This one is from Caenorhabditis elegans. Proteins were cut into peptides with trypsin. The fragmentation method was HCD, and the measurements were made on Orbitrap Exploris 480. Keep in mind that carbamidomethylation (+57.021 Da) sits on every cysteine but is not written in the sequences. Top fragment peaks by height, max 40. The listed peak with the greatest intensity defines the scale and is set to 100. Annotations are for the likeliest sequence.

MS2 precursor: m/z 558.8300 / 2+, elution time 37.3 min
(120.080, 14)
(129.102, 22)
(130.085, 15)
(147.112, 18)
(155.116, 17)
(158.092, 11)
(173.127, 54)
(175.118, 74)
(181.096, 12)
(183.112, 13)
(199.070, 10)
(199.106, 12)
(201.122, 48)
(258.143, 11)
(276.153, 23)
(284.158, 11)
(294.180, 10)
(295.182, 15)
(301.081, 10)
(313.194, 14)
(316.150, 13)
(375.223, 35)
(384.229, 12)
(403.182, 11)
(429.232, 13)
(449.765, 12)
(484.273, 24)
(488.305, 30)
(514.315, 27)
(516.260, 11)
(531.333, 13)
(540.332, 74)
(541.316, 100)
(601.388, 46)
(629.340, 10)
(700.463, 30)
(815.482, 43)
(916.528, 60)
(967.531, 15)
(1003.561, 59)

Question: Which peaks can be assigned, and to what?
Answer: y1-H2O (129.102); y1-NH3 (130.085); y1 (147.112); a2 (173.127); b2-H2O (183.112); b2 (201.122); y2-H2O (258.143); y2 (276.153); b3-H2O (284.158); internal TDV (316.150); y3 (375.223); internal STDV (403.182); internal TDVI (429.232); y8-H2O²⁺ (449.765); y4 (488.305); b5 (516.260); y5 (601.388); y7 (815.482); y8 (916.528); y9 (1003.561)

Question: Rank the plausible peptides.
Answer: LSTDVIIVEK
Estimated probability: 99%

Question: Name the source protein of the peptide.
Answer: Glycolipid transfer protein domain-containing protein (tag-296, A0A3P6NP42), residues 21 to 30.

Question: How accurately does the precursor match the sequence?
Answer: Calc. m/z 558.8292, error +1.5 ppm.